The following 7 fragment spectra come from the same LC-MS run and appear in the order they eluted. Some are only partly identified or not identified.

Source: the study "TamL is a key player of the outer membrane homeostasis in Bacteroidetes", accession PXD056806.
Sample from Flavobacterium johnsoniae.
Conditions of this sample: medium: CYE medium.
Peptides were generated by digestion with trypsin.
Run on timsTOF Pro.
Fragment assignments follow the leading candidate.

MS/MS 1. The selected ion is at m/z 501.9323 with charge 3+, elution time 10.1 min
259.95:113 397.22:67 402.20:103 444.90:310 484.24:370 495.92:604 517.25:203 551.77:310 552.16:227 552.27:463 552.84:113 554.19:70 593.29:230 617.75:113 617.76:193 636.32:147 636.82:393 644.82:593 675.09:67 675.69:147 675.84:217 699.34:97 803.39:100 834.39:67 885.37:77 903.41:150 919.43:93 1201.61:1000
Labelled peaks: 1201.61 -> y10 | 495.92 -> p-H2O+++ | 644.82 -> y11++ | 551.77 -> y9++ | 402.20 -> y6++ | 803.39 -> y6 | 699.34 -> y5-NH3
Peptide matches:
1. SKSVALDSC[Carbamidomethyl]PQRR	0.90
PTMs: carbamidomethylation on C9
Source protein: Small ribosomal subunit protein uS12 (rpsL, A5FMY5)

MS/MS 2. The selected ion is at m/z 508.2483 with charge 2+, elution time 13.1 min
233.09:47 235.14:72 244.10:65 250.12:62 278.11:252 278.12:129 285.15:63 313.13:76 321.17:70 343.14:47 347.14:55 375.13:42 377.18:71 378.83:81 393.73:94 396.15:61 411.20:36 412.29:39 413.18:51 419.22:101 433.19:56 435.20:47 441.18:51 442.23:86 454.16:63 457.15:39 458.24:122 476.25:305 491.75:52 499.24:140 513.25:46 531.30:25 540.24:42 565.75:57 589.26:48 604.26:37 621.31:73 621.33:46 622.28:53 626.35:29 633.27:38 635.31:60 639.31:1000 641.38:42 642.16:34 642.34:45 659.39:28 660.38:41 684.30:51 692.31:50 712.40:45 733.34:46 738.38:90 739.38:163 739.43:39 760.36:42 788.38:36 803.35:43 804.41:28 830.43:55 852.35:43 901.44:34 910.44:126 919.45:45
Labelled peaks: 639.31 -> y6 | 476.25 -> y5 | 499.24 -> p-H2O++ | 278.12 -> b3 | 458.24 -> y5-H2O | 419.22 -> y4 | 738.38 -> y7 | 621.31 -> y6-H2O | 377.18 -> b4 | 250.12 -> a3 | 622.28 -> y6-NH3 | 852.35 -> b9-NH3 | 540.24 -> b5 | 901.44 -> y8
Peptide matches:
1. GGYVYGGNTK	0.99
PTMs: none

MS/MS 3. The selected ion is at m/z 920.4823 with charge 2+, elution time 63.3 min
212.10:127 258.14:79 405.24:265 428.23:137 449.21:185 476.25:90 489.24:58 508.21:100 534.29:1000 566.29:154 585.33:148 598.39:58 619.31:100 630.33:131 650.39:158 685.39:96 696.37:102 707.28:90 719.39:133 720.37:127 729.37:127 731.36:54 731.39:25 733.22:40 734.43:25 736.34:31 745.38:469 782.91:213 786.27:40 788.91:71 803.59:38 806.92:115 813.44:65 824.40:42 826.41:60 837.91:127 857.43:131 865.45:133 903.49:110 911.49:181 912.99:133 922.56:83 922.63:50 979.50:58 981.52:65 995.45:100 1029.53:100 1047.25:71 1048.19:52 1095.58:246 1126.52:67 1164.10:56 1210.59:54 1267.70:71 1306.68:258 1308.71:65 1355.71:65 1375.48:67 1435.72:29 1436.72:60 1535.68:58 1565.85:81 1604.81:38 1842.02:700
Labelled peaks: 534.29 -> b4 | 745.38 -> b6 | 405.24 -> b3 | 1306.68 -> y12 | 1095.58 -> y10 | 911.49 -> p-H2O++ | 650.39 -> y6 | 729.37 -> b13-H2O++ | 813.44 -> y7 | 1604.81 -> b14-H2O | 1435.72 -> y13
Peptide matches:
1. LYKEPNPNAYLATFAK	0.90
PTMs: none

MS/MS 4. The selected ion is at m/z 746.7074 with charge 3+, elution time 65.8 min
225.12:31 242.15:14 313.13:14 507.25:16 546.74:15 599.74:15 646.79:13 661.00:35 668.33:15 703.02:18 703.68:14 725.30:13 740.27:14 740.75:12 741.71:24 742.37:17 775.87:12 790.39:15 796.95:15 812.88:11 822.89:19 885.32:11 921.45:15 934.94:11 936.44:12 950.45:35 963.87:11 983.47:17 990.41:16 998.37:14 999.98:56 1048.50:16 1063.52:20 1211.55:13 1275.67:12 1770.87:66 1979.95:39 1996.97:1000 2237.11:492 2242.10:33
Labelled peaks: nothing assigned
Peptide matches: none found

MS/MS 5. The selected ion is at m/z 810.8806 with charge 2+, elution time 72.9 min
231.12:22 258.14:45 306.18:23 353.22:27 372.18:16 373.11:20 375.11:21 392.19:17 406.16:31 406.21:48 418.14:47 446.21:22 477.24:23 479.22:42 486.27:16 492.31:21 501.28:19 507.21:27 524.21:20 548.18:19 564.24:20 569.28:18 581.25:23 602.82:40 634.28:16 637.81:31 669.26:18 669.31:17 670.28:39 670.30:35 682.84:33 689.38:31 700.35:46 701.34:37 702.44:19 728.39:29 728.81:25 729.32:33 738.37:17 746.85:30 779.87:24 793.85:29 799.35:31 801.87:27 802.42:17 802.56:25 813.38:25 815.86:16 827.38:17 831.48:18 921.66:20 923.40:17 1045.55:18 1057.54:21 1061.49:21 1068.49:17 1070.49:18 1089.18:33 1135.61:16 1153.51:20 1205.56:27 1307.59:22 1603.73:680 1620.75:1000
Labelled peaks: 406.21 -> y3 | 418.14 -> b3 | 700.35 -> y5 | 258.14 -> y2-NH3 | 729.32 -> b11-NH3++ | 746.85 -> y11++ | 801.87 -> p-H2O++ | 728.81 -> b11-H2O++ | 548.18 -> b4-NH3 | 1068.49 -> b8
Peptide matches:
1. QEC[Carbamidomethyl]FLKDFFMQK	0.90
PTMs: carbamidomethylation on C3
Source protein: Polyphosphate kinase (ppk, A0A1M5IBI1)

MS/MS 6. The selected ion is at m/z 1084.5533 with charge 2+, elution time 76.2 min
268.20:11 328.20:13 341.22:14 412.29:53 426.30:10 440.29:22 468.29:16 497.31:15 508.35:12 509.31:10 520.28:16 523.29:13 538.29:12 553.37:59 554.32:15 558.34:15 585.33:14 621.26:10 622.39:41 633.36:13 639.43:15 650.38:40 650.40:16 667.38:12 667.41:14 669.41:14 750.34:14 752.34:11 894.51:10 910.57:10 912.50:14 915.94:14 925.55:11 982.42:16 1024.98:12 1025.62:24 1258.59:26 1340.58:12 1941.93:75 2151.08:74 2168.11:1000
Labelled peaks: 2168.11 -> p | 1941.93 -> y17 | 553.37 -> b5 | 412.29 -> a4 | 650.38 -> b6-NH3 | 440.29 -> b4 | 667.41 -> b6 | 341.22 -> b3 | 750.34 -> y6 | 894.51 -> b8-NH3
Peptide matches:
1. LLNVLNPFLYGSSSYHSEK	0.90
PTMs: none
Source protein: Uncharacterized protein (SAMN05444388_10779, A0A1M5QL58)

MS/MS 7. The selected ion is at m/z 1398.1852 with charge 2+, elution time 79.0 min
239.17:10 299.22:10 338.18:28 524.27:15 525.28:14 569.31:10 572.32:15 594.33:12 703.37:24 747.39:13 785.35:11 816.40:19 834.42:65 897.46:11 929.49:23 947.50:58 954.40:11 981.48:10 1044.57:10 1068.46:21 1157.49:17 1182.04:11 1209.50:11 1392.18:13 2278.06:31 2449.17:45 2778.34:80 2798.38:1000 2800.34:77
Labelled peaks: 834.42 -> b8 | 947.50 -> b9 | 2278.06 -> y20 | 338.18 -> y2 | 703.37 -> b7 | 929.49 -> b9-H2O | 1068.46 -> y9 | 816.40 -> b8-H2O | 954.40 -> y8 | 981.48 -> y17++ | 1044.57 -> b10
Peptide matches:
1. FSIGINAMLPIQQNLSNGNMEANYR	0.90
PTMs: none
Source protein: Transporter (SAMN05444388_102590, A0A1M5JLB0)